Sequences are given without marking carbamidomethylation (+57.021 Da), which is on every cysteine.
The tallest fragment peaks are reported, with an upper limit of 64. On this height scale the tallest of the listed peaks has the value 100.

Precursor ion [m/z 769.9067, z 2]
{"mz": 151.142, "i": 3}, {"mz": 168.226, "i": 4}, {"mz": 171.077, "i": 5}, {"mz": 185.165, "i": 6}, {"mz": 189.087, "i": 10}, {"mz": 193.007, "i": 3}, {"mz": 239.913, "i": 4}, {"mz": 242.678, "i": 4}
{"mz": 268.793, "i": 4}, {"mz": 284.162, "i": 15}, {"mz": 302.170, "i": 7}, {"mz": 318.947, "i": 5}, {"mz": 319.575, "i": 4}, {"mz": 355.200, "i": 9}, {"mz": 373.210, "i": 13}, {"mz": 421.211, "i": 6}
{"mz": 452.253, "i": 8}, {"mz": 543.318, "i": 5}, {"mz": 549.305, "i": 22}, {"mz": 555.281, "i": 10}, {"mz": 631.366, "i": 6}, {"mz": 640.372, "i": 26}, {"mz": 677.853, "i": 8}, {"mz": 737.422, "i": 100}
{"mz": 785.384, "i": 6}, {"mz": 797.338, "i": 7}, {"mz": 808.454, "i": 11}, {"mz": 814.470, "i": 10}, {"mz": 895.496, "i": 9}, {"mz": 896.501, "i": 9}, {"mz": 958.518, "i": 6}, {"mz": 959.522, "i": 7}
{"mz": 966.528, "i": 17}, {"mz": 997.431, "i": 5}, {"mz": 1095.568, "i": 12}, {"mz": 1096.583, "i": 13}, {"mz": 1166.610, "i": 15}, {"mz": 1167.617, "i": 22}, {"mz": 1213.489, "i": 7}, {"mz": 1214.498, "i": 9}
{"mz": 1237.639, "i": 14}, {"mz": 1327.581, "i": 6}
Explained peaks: 543.318 [y5]; 640.372 [y6]; 737.422 [y7]; 808.454 [y8]; 895.496 [y9]; 966.528 [y10]; 1095.568 [y11]; 1166.610 [y12]; 1237.639 [y13]; 189.087 [b2]; 302.170 [b3]; 373.210 [b4]; 171.077 [b2-H2O]; 284.162 [b3-H2O]; 355.200 [b4-H2O]; 555.281 [b6-H2O]; 421.211 [int. PPPE]; 452.253 [int. PPEK]; 549.305 [int. PPPEK]; 896.501 [y9 13C]
Candidate sequences:
1. TSIAAEASAPPPEKVA (99%)
Formula: C67H111N17O24; Calculated monoisotopic mass: 1537.7988 Da; Precursor error: +0.0 ppm; Intensity explained: 68%; Cleavages seen: 10 of 15; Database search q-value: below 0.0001; Protein's organism: Ferrimicrobium acidiphilum; Observed mass: 1537.799 Da

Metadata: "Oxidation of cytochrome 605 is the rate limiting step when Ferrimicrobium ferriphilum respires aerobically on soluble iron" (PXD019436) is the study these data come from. Organism(s): Ferrimicrobium acidiphilum DSM 19497. Experimental condition: strain: DSM 19497; material: cells. Proteins were cut into peptides with trypsin. Measured on Orbitrap Fusion (HCD).